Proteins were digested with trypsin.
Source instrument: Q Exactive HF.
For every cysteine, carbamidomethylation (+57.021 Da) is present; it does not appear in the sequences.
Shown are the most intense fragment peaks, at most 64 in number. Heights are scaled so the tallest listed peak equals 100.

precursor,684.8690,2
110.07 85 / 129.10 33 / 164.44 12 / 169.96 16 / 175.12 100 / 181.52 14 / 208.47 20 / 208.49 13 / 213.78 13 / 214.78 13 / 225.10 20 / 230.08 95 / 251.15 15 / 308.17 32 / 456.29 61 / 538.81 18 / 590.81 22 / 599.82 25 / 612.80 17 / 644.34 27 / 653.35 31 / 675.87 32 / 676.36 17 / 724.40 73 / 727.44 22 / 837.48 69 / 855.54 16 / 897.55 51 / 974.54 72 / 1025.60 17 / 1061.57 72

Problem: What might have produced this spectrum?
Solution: LGHSHLSYLSVR
Confidence: 90%

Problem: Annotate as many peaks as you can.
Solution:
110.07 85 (imm. H) / 129.10 33 (?) / 164.44 12 (?) / 169.96 16 (?) / 175.12 100 (y1) / 181.52 14 (?) / 208.47 20 (?) / 208.49 13 (?) / 213.78 13 (?) / 214.78 13 (?) / 225.10 20 (HS internal) / 230.08 95 (?) / 251.15 15 (HL internal) / 308.17 32 (b3) / 456.29 61 (y4-18) / 538.81 18 (?) / 590.81 22 (y10-18(2+)) / 599.82 25 (y10(2+)) / 612.80 17 (?) / 644.34 27 (?) / 653.35 31 (?) / 675.87 32 (prec-18(2+)) / 676.36 17 (prec-17(2+)) / 724.40 73 (y6) / 727.44 22 (?) / 837.48 69 (y7) / 855.54 16 (?) / 897.55 51 (?) / 974.54 72 (y8) / 1025.60 17 (?) / 1061.57 72 (y9)

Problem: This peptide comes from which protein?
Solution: Galectin-2 (LGALS2, P05162), residues 109 to 120.